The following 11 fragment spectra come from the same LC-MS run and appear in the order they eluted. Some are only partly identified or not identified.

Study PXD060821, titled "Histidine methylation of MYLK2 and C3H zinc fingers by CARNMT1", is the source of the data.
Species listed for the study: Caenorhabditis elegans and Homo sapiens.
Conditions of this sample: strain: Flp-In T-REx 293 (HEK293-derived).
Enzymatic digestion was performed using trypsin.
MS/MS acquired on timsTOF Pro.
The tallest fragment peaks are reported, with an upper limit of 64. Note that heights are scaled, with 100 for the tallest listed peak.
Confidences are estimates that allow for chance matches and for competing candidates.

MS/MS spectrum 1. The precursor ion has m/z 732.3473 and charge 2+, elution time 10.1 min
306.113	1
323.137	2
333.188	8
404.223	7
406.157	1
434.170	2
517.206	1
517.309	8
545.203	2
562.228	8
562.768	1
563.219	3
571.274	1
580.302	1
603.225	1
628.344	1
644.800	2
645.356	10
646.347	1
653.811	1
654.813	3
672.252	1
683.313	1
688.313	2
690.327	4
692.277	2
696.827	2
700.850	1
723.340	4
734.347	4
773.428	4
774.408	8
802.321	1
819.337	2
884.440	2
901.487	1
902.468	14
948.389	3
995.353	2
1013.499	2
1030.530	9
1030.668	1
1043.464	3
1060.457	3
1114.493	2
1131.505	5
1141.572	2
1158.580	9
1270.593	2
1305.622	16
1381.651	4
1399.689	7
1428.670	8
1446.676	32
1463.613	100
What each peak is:
mz,ion
333.188,y3 +SAR
404.223,y4 +A
517.309,y5 +L
645.356,y6 +Q
774.408,y7 +Q[Deamidated]
902.468,y8 +Q
1030.530,y9 +Q
1158.580,y10 +Q
1305.622,y11 +M[Oxidation]
696.827,y12++ +S
306.113,b3 +ASM[Oxidation]
434.170,b4 +Q
562.228,b5 +Q
819.337,b7 +QQ[Deamidated]
1060.457,b9 +QL
1131.505,b10 +A
628.344,y6-NH3
1013.499,y9-NH3
1141.572,y10-NH3
571.274,y10-NH3++
644.800,y11-NH3++
688.313,y12-NH3++
545.203,b5-NH3
1043.464,b9-NH3
1114.493,b10-NH3
723.340,prec-H2O++
Plausible peptides: {"ASM[Oxidation]QQQQ[Deamidated]QLASAR": "moderate", "ASM[Oxidation]QQQ[Deamidated]QQLASAR": "very weak", "ASM[Oxidation]QQQQQ[Deamidated]LASAR": "very weak"}
Species: Homo sapiens

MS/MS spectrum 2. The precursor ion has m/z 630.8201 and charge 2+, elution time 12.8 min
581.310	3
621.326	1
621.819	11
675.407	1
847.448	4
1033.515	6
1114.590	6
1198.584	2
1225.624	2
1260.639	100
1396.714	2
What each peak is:
mz,ion
675.407,y6
847.448,y8 +GD
1033.515,y10 +GE
581.310,y11++ +K
621.819,prec-H2O++
1260.639,prec
Plausible peptides: {"[Acetyl]-GKGEGDLSQLSK": "weak"}

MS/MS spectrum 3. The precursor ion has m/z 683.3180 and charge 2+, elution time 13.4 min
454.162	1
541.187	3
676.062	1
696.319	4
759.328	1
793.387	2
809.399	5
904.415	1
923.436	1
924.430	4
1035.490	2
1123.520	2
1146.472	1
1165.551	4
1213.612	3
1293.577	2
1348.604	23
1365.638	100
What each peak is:
mz,ion
793.387,y6
1165.551,y9 +DKE
759.328,b6
904.415,y7-H2O
1365.638,prec
Plausible peptides: {"AEDKEWM[Dioxidation]PVTK": "very weak"}

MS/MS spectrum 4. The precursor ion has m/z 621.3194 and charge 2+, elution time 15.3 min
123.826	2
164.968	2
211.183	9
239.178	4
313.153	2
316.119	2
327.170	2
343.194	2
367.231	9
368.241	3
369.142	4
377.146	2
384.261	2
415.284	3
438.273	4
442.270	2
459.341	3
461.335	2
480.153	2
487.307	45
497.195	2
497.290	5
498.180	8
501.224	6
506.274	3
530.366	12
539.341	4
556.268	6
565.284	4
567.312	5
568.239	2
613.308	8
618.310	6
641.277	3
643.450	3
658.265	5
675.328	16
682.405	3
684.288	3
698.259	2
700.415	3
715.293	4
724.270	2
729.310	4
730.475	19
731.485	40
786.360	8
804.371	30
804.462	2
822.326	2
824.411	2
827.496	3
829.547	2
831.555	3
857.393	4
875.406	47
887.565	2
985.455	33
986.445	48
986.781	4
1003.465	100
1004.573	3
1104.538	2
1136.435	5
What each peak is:
mz,ion
618.310,y6
675.328,y7 +G
804.371,y8 +E
875.406,y9 +A
1003.465,y10 +Q
239.178,b2 +[Delta:H(2)C(2)]-IV
367.231,b3 +Q
438.273,b4 +A
567.312,b5 +E
824.411,b8 +GEA
786.360,y8-H2O
857.393,y9-H2O
985.455,y10-H2O
986.445,y10-NH3
Plausible peptides: {"[Delta:H(2)C(2)]-IVQAEGEAEAAK": "strong"}
Modified residues: an acetaldehyde adduct on the N-terminus
Backbone bonds with an ion: 6 of 11
Species: Homo sapiens

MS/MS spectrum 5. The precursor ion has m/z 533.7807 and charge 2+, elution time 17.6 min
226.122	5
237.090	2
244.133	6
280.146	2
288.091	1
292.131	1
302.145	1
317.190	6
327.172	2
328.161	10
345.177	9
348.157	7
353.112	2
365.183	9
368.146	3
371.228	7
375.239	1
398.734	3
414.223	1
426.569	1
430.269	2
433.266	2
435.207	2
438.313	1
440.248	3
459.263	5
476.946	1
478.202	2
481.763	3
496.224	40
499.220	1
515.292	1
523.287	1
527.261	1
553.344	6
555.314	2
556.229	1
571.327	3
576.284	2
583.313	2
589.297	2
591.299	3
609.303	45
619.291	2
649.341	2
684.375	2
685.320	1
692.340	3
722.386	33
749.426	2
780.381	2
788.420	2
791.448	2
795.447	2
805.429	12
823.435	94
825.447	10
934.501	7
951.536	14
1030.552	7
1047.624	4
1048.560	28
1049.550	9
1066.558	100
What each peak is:
mz,ion
365.183,y2 +W[Dioxidation]K
496.224,y3 +M
609.303,y4 +I
722.386,y5 +I
823.435,y6 +T
951.536,y7 +K
244.133,b2 +DK
345.177,b3 +T
348.157,y2-NH3
591.299,y4-H2O
805.429,y6-H2O
934.501,y7-NH3
226.122,b2-H2O
327.172,b3-H2O
440.248,b4-H2O
553.344,b5-H2O
684.375,b6-H2O
1066.558,prec
459.263,int. TIIM
576.284,int. IIMW[Dioxidation]
Plausible peptides: {"DKTIIMW[Dioxidation]K": "strong"}
Modified residues: dioxidation on W7
Backbone bonds with an ion: 6 of 7
Species: Homo sapiens

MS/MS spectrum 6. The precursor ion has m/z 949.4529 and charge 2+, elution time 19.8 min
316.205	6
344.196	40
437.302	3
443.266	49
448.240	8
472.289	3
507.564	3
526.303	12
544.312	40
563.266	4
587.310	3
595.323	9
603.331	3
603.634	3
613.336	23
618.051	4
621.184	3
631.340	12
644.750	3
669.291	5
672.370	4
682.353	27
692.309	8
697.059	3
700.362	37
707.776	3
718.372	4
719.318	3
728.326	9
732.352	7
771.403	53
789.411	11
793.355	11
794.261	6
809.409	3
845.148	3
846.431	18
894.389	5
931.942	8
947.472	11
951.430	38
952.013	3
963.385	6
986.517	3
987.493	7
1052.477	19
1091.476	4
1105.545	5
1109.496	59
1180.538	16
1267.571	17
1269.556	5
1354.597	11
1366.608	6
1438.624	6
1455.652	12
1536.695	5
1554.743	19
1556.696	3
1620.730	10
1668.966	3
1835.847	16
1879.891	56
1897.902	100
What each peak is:
mz,ion
448.240,y4
563.266,y5 +D
692.309,y6 +E
793.355,y7 +T
894.389,y8 +T
951.430,y9 +G
1052.477,y10 +T
1109.496,y11 +G
1180.538,y12 +A
1267.571,y13 +S
1354.597,y14 +S
1455.652,y15 +T
728.326,y15++
1554.743,y16 +V
344.196,b3 +[Delta:H(2)C(2)]-FGI
443.266,b4 +V
544.312,b5 +T
631.340,b6 +S
718.372,b7 +S
789.411,b8 +A
846.431,b9 +G
947.472,b10 +T
1105.545,b12 +GT
1091.476,y11-H2O
669.291,y14-NH3++
1438.624,y15-NH3
719.318,y15-H2O++
1536.695,y16-H2O
526.303,b5-H2O
613.336,b6-H2O
700.362,b7-H2O
771.403,b8-H2O
316.205,a3
1897.902,prec
Plausible peptides: {"[Delta:H(2)C(2)]-FGIVTSSAGTGTTEDTEAK": "strong"}
Modified residues: an acetaldehyde adduct on the N-terminus
Backbone bonds with an ion: 13 of 18
Species: Homo sapiens

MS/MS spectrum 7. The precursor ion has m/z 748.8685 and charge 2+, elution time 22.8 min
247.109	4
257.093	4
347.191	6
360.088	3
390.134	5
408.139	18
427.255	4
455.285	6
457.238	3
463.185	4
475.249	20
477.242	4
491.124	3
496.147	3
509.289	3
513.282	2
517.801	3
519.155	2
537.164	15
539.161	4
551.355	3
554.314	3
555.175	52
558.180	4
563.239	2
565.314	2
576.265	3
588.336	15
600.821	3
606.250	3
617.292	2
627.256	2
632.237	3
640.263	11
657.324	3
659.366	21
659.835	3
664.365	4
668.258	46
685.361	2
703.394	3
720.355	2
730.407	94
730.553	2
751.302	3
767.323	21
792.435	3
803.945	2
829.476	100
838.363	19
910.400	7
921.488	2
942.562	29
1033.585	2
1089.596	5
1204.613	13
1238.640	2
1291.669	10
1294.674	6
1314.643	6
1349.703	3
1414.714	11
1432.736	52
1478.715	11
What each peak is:
mz,ion
347.191,y3 +AEK
475.249,y4 +Q
588.336,y5 +I
659.366,y6 +A
730.407,y7 +A
829.476,y8 +V
942.562,y9 +I
1089.596,y10 +M[Oxidation]
1204.613,y11 +D
408.139,b3 +[Acetyl]-YSD
555.175,b4 +M[Oxidation]
668.258,b5 +I
767.323,b6 +V
838.363,b7 +A
457.238,y4-H2O
390.134,b3-H2O
537.164,b4-H2O
640.263,a5
463.185,int. SDM[Oxidation]I
Plausible peptides: {"[Acetyl]-YSDM[Oxidation]IVAAIQAEK": "strong"}
Modified residues: acetylation on the N-terminus and oxidation on M4
Backbone bonds with an ion: 9 of 12
Species: Homo sapiens

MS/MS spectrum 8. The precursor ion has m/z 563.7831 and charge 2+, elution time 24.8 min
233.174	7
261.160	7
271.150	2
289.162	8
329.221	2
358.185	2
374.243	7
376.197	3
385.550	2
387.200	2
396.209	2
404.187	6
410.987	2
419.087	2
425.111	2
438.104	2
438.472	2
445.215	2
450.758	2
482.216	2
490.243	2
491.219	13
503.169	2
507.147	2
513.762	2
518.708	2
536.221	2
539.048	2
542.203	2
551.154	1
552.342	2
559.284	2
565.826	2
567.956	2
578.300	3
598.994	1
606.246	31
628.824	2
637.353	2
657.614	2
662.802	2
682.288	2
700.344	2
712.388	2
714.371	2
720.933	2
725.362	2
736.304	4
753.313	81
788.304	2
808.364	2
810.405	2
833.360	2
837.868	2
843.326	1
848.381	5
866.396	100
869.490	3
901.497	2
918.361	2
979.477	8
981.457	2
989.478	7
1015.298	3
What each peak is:
mz,ion
289.162,y2 +NR
404.187,y3 +N[Deamidated]
491.219,y4 +S
606.246,y5 +D
753.313,y6 +F
866.396,y7 +L
979.477,y8 +L
490.243,y8++
261.160,b2 +FL
374.243,b3 +L
271.150,y2-H2O
848.381,y7-H2O
Plausible peptides: {"FLLFDSN[Deamidated]NR": "very strong"}
Modified residues: deamidation on N7
Backbone bonds with an ion: 7 of 8

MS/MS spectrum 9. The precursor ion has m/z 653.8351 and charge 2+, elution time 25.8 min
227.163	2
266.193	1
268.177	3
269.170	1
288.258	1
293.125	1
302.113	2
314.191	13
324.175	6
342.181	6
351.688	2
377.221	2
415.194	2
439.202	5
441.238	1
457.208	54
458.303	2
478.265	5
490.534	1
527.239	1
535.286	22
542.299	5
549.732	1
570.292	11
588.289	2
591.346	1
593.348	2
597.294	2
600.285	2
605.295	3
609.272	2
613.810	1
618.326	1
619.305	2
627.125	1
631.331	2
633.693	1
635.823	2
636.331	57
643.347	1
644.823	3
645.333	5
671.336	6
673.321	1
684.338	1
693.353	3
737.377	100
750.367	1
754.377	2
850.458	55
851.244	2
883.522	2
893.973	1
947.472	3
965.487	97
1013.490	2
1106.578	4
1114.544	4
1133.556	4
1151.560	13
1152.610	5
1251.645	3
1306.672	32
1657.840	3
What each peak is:
mz,ion
377.221,y3 +TTR
478.265,y4 +T
535.286,y5 +G
636.331,y6 +T
737.377,y7 +T
850.458,y8 +L
965.487,y9 +D
1151.560,y10 +W
342.181,b2 +[Acetyl]-LW
457.208,b3 +D
570.292,b4 +L
671.336,b5 +T
618.326,y6-H2O
619.305,y6-NH3
947.472,y9-H2O
1133.556,y10-H2O
324.175,b2-H2O
439.202,b3-H2O
754.377,b6-H2O
1013.490,b9-H2O
1114.544,b10-H2O
314.191,a2
542.299,a4
643.347,a5
644.823,prec-H2O++
645.333,prec-NH3++
302.113,int. WD
415.194,int. WDL
Plausible peptides: {"[Acetyl]-LWDLTTGTTTR": "strong"}
Modified residues: acetylation on the N-terminus
Backbone bonds with an ion: 8 of 10
Species: Homo sapiens

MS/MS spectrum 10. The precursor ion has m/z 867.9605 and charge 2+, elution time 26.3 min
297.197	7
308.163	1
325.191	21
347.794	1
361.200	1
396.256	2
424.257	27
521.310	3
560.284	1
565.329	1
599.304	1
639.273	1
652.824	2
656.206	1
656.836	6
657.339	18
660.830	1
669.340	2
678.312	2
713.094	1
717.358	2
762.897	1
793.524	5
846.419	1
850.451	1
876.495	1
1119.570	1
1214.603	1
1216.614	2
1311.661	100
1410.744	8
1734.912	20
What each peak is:
mz,ion
361.200,y2 +WR
717.358,y5 +NEL
846.419,y6 +E
1214.603,y10
1311.661,y11 +P
1410.744,y12 +V
325.191,b3 +[Delta:H(2)C(2)]-QGI
424.257,b4 +V
521.310,b5 +P
599.304,y10-NH3++
308.163,b3-NH3
297.197,a3
Plausible peptides: {"[Delta:H(2)C(2)]-QGIVPPGLTENELWR": "weak"}

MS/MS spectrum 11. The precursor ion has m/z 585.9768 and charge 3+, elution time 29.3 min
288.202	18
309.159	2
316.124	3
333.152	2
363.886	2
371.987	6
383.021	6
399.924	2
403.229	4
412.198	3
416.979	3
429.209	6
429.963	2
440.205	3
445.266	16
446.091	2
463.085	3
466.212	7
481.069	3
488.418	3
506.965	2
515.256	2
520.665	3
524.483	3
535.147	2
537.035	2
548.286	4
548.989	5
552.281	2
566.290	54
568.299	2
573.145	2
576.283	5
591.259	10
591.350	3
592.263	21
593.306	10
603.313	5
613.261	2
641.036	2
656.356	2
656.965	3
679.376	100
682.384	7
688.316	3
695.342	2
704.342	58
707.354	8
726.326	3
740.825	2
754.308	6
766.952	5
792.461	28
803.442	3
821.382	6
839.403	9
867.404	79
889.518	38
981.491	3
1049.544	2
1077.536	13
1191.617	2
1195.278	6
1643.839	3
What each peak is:
mz,ion
288.202,y2 +IR
403.229,y3 +D
566.290,y4 +Y
679.376,y5 +I
792.461,y6 +I
889.518,y7 +P
445.266,y7++
429.209,b3 +IPW[Dioxidation]
576.283,b4 +F
704.342,b5 +Q
867.404,b6 +Y
1077.536,b8 +PI
548.286,y4-H2O
839.403,a6
1049.544,a8
591.259,int. PW[Dioxidation]FQ
Plausible peptides: {"IPW[Dioxidation]FQYPIIYDIR": "strong"}
Modified residues: dioxidation on W3
Backbone bonds with an ion: 9 of 12